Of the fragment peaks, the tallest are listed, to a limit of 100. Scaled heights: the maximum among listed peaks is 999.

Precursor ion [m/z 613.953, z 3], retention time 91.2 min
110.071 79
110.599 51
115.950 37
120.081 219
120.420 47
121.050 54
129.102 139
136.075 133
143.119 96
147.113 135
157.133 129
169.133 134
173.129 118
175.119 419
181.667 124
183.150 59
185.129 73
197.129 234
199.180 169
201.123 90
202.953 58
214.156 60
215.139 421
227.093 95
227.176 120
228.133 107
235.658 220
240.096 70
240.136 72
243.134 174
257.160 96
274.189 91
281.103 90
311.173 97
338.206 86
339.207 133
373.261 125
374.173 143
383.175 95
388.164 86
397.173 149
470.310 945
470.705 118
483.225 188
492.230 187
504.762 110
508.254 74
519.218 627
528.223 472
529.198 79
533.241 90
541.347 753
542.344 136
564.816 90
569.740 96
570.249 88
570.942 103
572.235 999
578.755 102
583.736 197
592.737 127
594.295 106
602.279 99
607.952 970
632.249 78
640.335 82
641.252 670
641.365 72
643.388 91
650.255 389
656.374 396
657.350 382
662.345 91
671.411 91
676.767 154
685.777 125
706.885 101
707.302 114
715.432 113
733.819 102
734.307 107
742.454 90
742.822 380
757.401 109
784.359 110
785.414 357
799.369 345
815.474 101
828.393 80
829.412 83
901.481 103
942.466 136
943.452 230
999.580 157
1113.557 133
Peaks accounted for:
175.119 → y1
274.189 → y2
373.261 → y3
470.310 → y4
235.658 → y4^2
541.347 → y5
656.374 → y6
785.414 → y7
707.302 → y12^2
742.822 → y13^2
799.369 → y14^2
570.942 → y15^3
243.134 → b2
257.160 → y2-NH3
733.819 → y13-H2O^2
734.307 → y13-NH3^2
338.206 → b3-H2O
215.139 → a2
607.952 → precursor-H2O^3
120.081 → imm F
Candidate: ELLAAQEFDEDAPVVR, carrying a calcium ion in place of two protons (+37.947 Da) at an undetermined site
Est. probability: 0.90
Other possibilities: none
Organism: Mycobacterium tuberculosis
Measured neutral mass: 1838.837 Da

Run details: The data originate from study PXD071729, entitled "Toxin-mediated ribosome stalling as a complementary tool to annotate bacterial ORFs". The sample originates from Mycobacterium tuberculosis H37Rv. Digest: trypsin. Measurements were performed with Orbitrap Eclipse as the instrument.